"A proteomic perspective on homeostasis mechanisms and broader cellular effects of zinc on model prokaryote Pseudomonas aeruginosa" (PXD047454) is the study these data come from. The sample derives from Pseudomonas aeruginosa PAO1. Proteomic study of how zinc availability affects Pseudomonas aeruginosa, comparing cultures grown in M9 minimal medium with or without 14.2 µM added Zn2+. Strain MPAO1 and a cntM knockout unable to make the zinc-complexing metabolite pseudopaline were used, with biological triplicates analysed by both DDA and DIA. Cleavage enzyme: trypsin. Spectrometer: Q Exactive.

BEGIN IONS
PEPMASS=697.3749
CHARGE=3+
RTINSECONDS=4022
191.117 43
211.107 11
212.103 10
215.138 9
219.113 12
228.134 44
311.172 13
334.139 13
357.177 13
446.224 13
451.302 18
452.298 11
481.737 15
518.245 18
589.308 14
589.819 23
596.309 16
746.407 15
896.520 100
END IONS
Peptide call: VQEIEPNVVADPPKKPDSK (prob. 0.90)
PTMs: none | Calculated mass: 2089.1055 Da | Error: -1.3 ppm | Backbone bonds with an ion: 5 of 18 | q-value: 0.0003 | From protein: Transcriptional regulator SutA (sutA, A0A0H2ZJC1) | Protein positions: 81-99 | Measured neutral mass: 2089.103 Da | Order not fixed by the main ion series: V1-Q2, I4-E5, P6-D11, P12-K15, P16-K19
Fragment matches: 446.224: y4, 896.520: y8, 746.407: y14 2+, 228.134: b2, 357.177: b3, 211.107: b2-NH3, 212.103: internal PN, 311.172: internal PNV, 451.302: internal PPKK